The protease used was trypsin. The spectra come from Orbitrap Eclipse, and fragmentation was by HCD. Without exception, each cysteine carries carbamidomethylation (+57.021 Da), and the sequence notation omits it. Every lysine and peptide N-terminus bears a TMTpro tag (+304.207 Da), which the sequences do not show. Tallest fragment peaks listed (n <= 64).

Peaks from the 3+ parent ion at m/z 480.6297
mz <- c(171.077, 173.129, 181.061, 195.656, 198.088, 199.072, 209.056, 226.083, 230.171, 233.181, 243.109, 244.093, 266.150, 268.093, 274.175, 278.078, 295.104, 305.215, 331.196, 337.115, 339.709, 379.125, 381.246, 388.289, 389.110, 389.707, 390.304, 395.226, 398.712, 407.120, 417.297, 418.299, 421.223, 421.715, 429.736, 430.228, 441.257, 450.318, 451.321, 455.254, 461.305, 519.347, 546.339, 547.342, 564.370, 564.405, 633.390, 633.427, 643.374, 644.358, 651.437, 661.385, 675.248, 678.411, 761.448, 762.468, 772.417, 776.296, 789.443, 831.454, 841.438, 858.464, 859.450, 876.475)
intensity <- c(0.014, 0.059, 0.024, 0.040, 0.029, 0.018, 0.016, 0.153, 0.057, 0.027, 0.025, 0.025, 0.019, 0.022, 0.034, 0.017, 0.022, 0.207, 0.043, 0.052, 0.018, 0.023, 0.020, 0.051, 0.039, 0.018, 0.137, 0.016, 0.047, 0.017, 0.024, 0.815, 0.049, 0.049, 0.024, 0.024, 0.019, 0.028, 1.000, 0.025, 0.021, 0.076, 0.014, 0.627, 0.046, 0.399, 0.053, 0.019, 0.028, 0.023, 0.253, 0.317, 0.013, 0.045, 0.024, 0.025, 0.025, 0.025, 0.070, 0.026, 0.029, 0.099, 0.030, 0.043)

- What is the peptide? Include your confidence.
  LENQSLK - 99%

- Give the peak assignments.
  y1+ at 451.32 | b1+ at 418.30 | b2+ at 547.34 | y2+ at 564.41 | b3+ at 661.39 | y3+ at 651.44 | tag ion at 305.22 | internal EN-H2O at 226.08 | a1+ at 390.30 | b5-H2O+ at 858.46 | a2+ at 519.35 | b4+ at 789.44 | a3+ at 633.39 | b5+ at 876.48 | b5-NH3+ at 859.45 | b3-H2O+ at 643.37 | y4-NH3+ at 762.47 | b4-NH3+ at 772.42 | internal EN at 244.09 | internal NQ at 243.11 | a4+ at 761.45 | b3-NH3+ at 644.36 | y4-H2O++ at 381.25 | y3-H2O+ at 633.43

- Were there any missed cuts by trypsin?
  No, none.

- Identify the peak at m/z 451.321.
  Ion: y1+. m/z: 451.321. Corresponds to the last residue (K), charge 1+.

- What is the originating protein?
  72 kDa type IV collagenase (Mmp2, P33434), residues 642 to 648.

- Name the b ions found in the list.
  b1, b2, b3, b4 and b5.